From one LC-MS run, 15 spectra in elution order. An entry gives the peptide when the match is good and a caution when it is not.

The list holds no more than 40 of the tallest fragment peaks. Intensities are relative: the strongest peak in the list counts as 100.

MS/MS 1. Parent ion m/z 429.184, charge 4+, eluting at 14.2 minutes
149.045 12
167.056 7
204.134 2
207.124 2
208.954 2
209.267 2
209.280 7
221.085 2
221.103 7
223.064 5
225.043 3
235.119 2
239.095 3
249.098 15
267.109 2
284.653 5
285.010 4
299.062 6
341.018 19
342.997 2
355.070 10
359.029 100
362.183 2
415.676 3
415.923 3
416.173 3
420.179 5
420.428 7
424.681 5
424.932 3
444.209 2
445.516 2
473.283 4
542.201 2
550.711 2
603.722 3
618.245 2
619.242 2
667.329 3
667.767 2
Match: EHIPHTEQQDQEGK with a calcium ion in place of two protons (+37.947 Da) (unlocalised)
Assignment confidence: possible, 40%
Labelled peaks: 204.134 y(2) | 249.098 b(2)-H2O | 267.109 b(2) | 362.183 b(3)-H2O | 424.681 precursor-H2O⁴⁺ | 424.932 precursor-H2O⁴⁺ M+1 | 444.209 y(4)-NH3 | 445.516 y(11)³⁺ | 542.201 y(9)-NH3²⁺ | 550.711 y(9)²⁺ | 618.245 b(10)-H2O²⁺ | 619.242 y(10)²⁺ | 667.767 y(11)²⁺

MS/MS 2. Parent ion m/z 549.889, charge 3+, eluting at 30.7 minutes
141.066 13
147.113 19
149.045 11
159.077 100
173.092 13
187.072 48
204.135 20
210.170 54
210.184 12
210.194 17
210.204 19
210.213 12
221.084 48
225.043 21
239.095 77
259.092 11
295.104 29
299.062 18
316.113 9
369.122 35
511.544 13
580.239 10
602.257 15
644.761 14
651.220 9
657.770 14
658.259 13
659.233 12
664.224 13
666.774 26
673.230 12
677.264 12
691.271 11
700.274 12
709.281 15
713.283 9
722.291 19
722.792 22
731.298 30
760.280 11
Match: DAEEAATGEC(cam)TATVGK plus a calcium ion in place of two protons (+37.947 Da), site not determined
Assignment confidence: unlikely, 35%
Labelled peaks: 147.113 y(1) | 159.077 a(2) | 187.072 b(2) | 204.135 y(2) | 316.113 b(3) | 511.544 y(15)³⁺ | 602.257 y(12)²⁺ | 657.770 y(13)-H2O²⁺ | 658.259 y(13)-NH3²⁺ | 666.774 y(13)²⁺ | 722.291 y(14)-H2O²⁺ | 722.792 y(14)-H2O²⁺ M+1 | 731.298 y(14)²⁺

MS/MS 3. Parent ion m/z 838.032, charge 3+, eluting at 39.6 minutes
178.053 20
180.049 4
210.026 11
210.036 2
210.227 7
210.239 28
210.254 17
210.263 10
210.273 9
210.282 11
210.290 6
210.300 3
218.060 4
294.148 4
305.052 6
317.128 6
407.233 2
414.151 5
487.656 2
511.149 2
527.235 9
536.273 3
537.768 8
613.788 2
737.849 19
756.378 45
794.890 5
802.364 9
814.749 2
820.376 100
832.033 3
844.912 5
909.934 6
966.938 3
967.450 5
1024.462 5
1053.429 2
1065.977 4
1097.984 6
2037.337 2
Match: C(cam)GVM(ox)DDETLPTSDSRPESQNTR via the M+1 peak
Assignment confidence: probable, 90%
Molecular formula: C97H159N31O43S2
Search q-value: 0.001
Labelled peaks: 218.060 b(2) | 294.148 y(5)-H2O²⁺ | 317.128 b(3) | 537.768 y(9)²⁺ | 737.849 y(13)²⁺ | 844.912 y(15)²⁺ | 1024.462 y(18)²⁺ | 1065.977 y(19)-CH4SO²⁺ | 1097.984 y(19)²⁺

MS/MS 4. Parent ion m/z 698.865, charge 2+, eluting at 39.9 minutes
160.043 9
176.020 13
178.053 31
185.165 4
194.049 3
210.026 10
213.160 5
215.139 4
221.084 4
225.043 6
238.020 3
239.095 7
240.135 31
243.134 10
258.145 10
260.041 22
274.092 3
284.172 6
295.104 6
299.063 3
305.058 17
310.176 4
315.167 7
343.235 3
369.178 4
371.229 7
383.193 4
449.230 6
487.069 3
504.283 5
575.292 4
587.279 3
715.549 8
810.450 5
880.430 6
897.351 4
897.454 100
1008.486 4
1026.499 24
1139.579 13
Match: ASVLEPGRPASAGNA
Assignment confidence: probable, 90%
Molecular formula: C58H97N19O21
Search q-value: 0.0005
Labelled peaks: 185.165 int(VL-CO) | 213.160 int(VL) | 215.139 int(LE-CO) | 240.135 b(3)-H2O | 243.134 int(LE) | 258.145 b(3) | 343.235 a(4) | 371.229 b(4) | 449.230 y(10)²⁺ | 587.279 y(7) | 810.450 b(8) | 880.430 y(10)-NH3 | 897.454 y(10) | 1008.486 y(11)-H2O | 1026.499 y(11) | 1139.579 y(12)

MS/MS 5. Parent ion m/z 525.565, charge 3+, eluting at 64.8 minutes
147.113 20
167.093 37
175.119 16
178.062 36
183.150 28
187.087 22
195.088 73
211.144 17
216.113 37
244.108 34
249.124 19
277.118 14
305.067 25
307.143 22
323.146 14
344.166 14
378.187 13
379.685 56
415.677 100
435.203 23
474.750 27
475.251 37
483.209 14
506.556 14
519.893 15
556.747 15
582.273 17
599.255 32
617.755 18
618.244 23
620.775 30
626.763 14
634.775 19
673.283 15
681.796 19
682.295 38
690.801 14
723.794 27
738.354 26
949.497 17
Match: GHQLQLDYFGAC(cam)K plus a calcium ion in place of two protons (+37.947 Da), site not determined
Assignment confidence: probable, 90%
Labelled peaks: 147.113 y(1) | 167.093 a(2) | 195.088 b(2) | 307.143 y(2) | 323.146 b(3) | 415.677 b(7)²⁺ | 435.203 y(4) | 506.556 y(12)³⁺ | 519.893 precursor-NH3³⁺ | 582.273 y(5) | 599.255 b(10)²⁺ | 634.775 b(11)²⁺ | 681.796 y(11)-H2O²⁺ | 682.295 y(11)-NH3²⁺ | 690.801 y(11)²⁺

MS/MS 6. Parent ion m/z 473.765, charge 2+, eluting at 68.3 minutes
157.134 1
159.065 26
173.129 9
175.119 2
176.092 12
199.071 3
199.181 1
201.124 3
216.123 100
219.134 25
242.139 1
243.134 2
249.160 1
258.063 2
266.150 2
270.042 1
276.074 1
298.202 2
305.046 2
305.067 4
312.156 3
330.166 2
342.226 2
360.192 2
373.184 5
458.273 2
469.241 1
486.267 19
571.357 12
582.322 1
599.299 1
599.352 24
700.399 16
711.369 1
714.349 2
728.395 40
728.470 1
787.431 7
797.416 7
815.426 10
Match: RSELLESL
Assignment confidence: confident, 99%
Molecular formula: C40H71N11O15
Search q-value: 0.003
Labelled peaks: 201.124 y(2)-H2O | 219.134 y(2) | 330.166 y(3)-H2O | 373.184 b(3) | 458.273 a(4) | 469.241 b(4)-NH3 | 486.267 b(4) | 571.357 a(5) | 582.322 b(5)-NH3 | 599.352 b(5) | 700.399 a(6) | 711.369 b(6)-NH3 | 728.395 b(6) | 787.431 a(7) | 797.416 b(7)-H2O | 815.426 b(7)

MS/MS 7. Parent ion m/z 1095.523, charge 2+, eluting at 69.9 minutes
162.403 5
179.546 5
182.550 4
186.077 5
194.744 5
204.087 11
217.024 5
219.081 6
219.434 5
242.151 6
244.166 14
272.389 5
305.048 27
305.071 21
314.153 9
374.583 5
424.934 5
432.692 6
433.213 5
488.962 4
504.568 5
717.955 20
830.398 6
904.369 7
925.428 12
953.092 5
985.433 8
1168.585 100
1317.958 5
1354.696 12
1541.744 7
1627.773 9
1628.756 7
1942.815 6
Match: MSLTESGESVPQIQEEAEPK via the M+1 peak
Assignment confidence: probable, 90%
Molecular formula: C91H149N23O37S
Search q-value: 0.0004
Labelled peaks: 219.081 b(2) | 242.151 int(QI) | 244.166 y(2) | 314.153 b(3)-H2O | 433.213 b(4) | 830.398 y(7) | 904.369 b(9)-H2O | 1168.585 y(10) | 1354.696 y(12) | 1627.773 y(15)

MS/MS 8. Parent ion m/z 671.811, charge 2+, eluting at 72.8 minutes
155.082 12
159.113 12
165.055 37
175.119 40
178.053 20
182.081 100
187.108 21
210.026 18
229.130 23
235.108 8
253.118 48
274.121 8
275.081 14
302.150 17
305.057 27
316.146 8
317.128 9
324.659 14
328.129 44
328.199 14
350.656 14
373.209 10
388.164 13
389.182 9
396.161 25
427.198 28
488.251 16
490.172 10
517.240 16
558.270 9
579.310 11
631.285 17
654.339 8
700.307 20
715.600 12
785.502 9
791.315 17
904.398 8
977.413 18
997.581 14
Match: VSPGFSQNC(cam)LAY
Assignment confidence: probable, 90%
Molecular formula: C59H87N15O19S
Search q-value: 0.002
Labelled peaks: 159.113 a(2) | 182.081 y(1) | 187.108 b(2) | 235.108 y(2)-H2O | 253.118 y(2) | 302.150 int(PGF) | 388.164 int(NC(cam)L) | 389.182 int(SPGF) | 488.251 b(5) | 490.172 int(SQNC(cam)) | 517.240 int(PGFSQ) | 631.285 int(PGFSQN) | 977.413 b(9)

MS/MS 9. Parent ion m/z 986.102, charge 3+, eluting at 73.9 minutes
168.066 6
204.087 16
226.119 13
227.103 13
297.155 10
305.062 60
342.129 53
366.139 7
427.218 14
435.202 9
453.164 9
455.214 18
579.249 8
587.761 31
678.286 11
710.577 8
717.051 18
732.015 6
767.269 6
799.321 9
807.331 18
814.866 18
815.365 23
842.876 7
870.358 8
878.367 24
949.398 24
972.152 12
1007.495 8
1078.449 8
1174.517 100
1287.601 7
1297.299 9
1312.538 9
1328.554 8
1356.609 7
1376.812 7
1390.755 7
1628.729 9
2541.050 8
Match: SEPNQTENDALEPEDLPQAAEQDEMR
Assignment confidence: probable, 90%
Molecular formula: C119H186N34O52S
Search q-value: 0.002
Labelled peaks: 226.119 int(PQ) | 227.103 int(EP) | 297.155 int(PQA) | 342.129 int(PED) | 435.202 y(3) | 455.214 int(PEDL) | 579.249 y(10)-NH3²⁺ | 587.761 y(10)²⁺ | 678.286 y(5) | 807.331 y(6) | 814.866 y(14)²⁺ | 815.365 y(14)²⁺ M+1 | 878.367 y(7) | 949.398 y(8) | 1174.517 y(10) | 1287.601 y(11) | 1328.554 b(12) | 1628.729 y(14)

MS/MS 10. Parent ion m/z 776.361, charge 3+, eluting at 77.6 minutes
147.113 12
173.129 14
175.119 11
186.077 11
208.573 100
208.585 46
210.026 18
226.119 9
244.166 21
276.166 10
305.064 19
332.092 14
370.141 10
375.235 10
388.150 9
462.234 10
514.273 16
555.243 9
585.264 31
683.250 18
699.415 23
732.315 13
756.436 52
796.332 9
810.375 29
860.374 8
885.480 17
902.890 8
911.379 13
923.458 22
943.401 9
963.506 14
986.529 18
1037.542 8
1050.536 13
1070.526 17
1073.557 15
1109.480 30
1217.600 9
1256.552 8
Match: RDPTDPQLFFPTSEGGEMSSK via the M+1 peak
Assignment confidence: probable, 90%
Molecular formula: C100H152N26O36S
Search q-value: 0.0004
Labelled peaks: 147.113 y(1) | 462.234 b(8)²⁺ | 555.243 y(11)²⁺ | 585.264 b(5) | 810.375 b(7) | 911.379 y(9) | 923.458 b(8) | 1070.526 b(9) | 1109.480 y(11) | 1217.600 b(10) | 1256.552 y(12)

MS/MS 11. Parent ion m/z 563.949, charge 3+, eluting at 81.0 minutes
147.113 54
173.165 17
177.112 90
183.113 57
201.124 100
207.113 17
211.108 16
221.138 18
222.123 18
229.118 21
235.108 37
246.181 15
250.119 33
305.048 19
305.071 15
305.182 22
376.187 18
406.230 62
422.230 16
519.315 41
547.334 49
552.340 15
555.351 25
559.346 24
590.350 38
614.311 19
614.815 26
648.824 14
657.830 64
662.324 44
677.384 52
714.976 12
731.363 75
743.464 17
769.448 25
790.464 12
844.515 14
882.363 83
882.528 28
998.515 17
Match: EVFSTQADLSAITGTK with a sodium ion in place of a proton (+21.982 Da); the site is not settled
Assignment confidence: probable, 90%
Labelled peaks: 147.113 y(1) | 201.124 a(2) | 207.113 int(FS-CO) | 211.108 b(2)-H2O | 229.118 b(2) | 235.108 int(FS) | 305.182 y(3) | 376.187 b(3) | 406.230 y(4) | 519.315 y(5) | 590.350 y(6) | 614.311 y(12)²⁺ | 614.815 y(12)²⁺ M+1 | 648.824 y(13)-H2O²⁺ | 657.830 y(13)²⁺ | 677.384 y(7) | 731.363 y(14)²⁺ | 790.464 y(8) | 882.363 b(8)-H2O | 998.515 y(10)

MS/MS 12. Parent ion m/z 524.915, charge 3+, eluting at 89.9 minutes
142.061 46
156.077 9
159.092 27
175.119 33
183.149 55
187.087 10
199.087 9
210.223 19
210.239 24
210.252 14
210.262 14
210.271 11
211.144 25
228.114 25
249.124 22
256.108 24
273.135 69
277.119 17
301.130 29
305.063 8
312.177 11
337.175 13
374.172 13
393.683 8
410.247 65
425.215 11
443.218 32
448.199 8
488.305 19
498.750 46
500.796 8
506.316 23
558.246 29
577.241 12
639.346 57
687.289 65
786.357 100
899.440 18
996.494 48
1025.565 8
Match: (cam)-GWFEPIVEDMHR
Assignment confidence: likely, 70%
Labelled peaks: 159.092 imm. W | 175.119 y(1) | 183.149 int(PI-CO) | 211.144 int(PI) | 249.124 int(FE-CO) | 273.135 a(2) | 277.119 int(FE) | 301.130 b(2) | 312.177 y(2) | 374.172 int(FEP) | 393.683 y(6)²⁺ | 443.218 y(3) | 448.199 b(3) | 498.750 y(8)²⁺ | 558.246 y(4) | 577.241 b(4) | 687.289 y(5) | 786.357 y(6) | 899.440 y(7) | 996.494 y(8)

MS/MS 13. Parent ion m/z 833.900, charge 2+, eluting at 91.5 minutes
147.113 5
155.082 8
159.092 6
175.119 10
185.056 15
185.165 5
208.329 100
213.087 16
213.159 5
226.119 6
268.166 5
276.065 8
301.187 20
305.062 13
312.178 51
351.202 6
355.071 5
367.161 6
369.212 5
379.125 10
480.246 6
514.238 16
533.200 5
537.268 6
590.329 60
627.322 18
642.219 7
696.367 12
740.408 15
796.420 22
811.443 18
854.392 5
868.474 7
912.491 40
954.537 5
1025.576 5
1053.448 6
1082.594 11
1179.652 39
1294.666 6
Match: (fo)-C(cam)SPDPGLTALLSDHR
Assignment confidence: likely, 70%
Not ruled out: C(cam)S(fo)PDPGLTALLSDHR, unlikely, 20%
The fragments leave the site open.
Labelled peaks for the first candidate: 155.082 int(PG) | 175.119 y(1) | 213.087 int(PD) | 268.166 int(PGL) | 276.065 b(2) | 312.178 y(2) | 367.161 int(PDPG) | 369.212 int(PGLT) | 480.246 int(PDPGL) | 514.238 y(4) | 590.329 y(11)²⁺ | 627.322 y(5) | 642.219 b(6) | 696.367 y(13)²⁺ | 740.408 y(6) | 811.443 y(7) | 912.491 y(8) | 1025.576 y(9) | 1082.594 y(10) | 1179.652 y(11) | 1294.666 y(12)

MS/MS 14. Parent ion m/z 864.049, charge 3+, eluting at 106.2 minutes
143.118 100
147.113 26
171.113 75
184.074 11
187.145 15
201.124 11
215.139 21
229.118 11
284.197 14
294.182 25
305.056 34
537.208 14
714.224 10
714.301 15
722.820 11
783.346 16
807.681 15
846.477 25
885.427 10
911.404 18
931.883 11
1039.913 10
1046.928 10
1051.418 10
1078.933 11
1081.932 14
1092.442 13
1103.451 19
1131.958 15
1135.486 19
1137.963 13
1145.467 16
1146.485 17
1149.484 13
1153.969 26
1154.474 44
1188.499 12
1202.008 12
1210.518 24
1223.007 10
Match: AVLTSQETLFGGSDC(cam)TGNFC(cam)LFK with a calcium ion in place of two protons (+37.947 Da) (unlocalised)
Assignment confidence: possible, 40%
Labelled peaks: 143.118 a(2) | 147.113 y(1) | 171.113 b(2) | 187.145 int(LT-CO) | 215.139 int(LT) | 284.197 b(3) | 294.182 y(2) | 885.427 y(7) | 1051.418 y(18)-NH3²⁺ | 1103.451 y(19)²⁺ | 1145.467 y(20)-NH3²⁺ | 1153.969 y(20)²⁺ | 1154.474 y(20)²⁺ M+1 | 1202.008 y(21)-NH3²⁺ | 1210.518 y(21)²⁺

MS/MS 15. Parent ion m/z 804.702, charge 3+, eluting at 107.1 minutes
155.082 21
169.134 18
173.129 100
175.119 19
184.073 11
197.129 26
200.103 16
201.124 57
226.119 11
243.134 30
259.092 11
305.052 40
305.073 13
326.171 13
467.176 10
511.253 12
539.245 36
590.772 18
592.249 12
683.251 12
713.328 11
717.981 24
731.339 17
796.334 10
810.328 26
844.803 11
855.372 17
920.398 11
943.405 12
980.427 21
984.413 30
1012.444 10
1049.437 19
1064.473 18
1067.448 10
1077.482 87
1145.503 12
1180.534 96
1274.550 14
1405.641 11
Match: SLAQEMAFEGPAPVESLGGEEEI with a sodium ion in place of a proton (+21.982 Da); the site is not settled
Assignment confidence: possible, 40%
Labelled peaks: 155.082 int(GP) | 169.134 int(PV-CO) | 173.129 a(2) | 197.129 int(PV) | 200.103 int(AQ) | 201.124 b(2) | 226.119 int(GPA) | 243.134 y(2)-H2O | 259.092 int(EE) | 326.171 int(PVE) | 511.253 b(5)-H2O | 713.328 b(7)-H2O | 731.339 b(7) | 855.372 y(8) | 984.413 y(9) | 1064.473 b(10) | 1180.534 y(11) | 1405.641 y(14)

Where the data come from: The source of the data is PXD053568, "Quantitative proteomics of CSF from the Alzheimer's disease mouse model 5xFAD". The sample was taken from Mus musculus. Experimental condition: material: cerebrospinal fluid. Proteins were proteolysed with trypsin. Acquisition: HCD on Q Exactive HF.